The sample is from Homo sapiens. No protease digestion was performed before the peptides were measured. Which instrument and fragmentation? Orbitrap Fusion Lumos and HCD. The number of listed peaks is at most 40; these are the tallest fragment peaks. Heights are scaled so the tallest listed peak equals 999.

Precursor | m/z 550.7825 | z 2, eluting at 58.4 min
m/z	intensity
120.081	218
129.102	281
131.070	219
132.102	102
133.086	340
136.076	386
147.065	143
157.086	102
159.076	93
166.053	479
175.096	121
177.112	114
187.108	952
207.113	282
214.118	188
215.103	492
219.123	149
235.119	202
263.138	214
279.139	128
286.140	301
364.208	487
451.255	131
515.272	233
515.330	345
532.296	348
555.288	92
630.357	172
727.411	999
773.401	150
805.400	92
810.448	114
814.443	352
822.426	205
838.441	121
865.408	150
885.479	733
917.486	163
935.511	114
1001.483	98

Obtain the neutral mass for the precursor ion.
The m/z less the proton mass (1.00728), all multiplied by 2, is 1099.550 Da.

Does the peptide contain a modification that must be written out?
Yes, list oxidation on M9.

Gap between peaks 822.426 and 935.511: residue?
The distance between the peaks is 113.085, which fits the residue mass of leucine or isoleucine (L/I), 113.084.

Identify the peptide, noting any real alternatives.
VNNPHFLIM[Oxidation]
Confidence: 99%

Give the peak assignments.
imm F = 120.081; y1 = 166.053; b2 = 214.118; y2 = 279.139; y6 = 773.401; b7-NH3 = 805.400; b7 = 822.426; b8 = 935.511; y8 = 1001.483